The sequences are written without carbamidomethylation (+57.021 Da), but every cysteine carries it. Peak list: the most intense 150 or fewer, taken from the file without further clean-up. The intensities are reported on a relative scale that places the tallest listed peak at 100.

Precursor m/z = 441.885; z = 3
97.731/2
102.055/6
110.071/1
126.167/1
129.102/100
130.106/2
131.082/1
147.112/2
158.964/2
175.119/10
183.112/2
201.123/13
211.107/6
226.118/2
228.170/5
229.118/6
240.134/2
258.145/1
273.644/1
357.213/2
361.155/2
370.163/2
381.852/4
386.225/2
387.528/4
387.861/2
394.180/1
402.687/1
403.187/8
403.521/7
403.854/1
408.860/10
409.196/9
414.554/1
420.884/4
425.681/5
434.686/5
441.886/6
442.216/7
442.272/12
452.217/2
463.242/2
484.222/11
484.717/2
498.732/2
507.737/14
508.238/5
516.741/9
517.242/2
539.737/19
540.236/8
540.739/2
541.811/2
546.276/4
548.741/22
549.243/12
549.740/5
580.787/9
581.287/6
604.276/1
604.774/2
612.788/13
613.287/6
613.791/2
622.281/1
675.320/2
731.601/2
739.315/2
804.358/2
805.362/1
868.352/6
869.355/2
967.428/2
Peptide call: VKEVEEM[+15.9949]CKR
Confidence in the match: 0.99
Calculated mass: 1322.6323 Da
Explained intensity: 48%
Backbone bonds with an ion: 7 of 9
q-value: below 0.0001
Measured neutral mass: 1322.633 Da
Order not shown by the fragments: E6-M7, C8-K9
Assignments: 102.055 (immonium E); 175.119 (y1); 228.170 (b2); 357.213 (b3); 361.155 (y5-H2O++); 370.163 (y5++); 402.687 (y6-CH4SO++); 408.860 (y9+++); 409.196 (y9+++ 13C); 425.681 (y6-H2O++); 434.686 (y6++); 441.886 (parent+++); 442.216 (parent+++ 13C); 452.217 (y7-CH4SO++); 463.242 (y3); 484.222 (y7++); 516.741 (y8-CH4SO++); 517.242 (y8-CH4SO++ 13C); 539.737 (y8-H2O++); 540.236 (y8-H2O++ 13C); 540.739 (y8-H2O++ 13C2); 546.276 (y4-CH4SO); 548.741 (y8++); 549.243 (y8++ 13C); 549.740 (y8++ 13C2); 580.787 (y9-CH4SO++); 581.287 (y9-CH4SO++ 13C); 604.276 (y9-NH3++); 604.774 (y9-NH3++ 13C); 612.788 (y9++); 613.287 (y9++ 13C); 613.791 (y9++ 13C2); 675.320 (y5-CH4SO); 739.315 (y5); 967.428 (y7)

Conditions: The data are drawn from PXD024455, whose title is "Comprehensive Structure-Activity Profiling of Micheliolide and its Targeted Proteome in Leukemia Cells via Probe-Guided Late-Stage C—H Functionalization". The sample originates from Homo sapiens. The sample: strain: M9-ENL1; material: cell lysate; extract: neutravidin pull-down with biotinylated micheliolide probe. Protease used: trypsin. Mass spectrometer: Q Exactive Plus. Fragmentation method: HCD.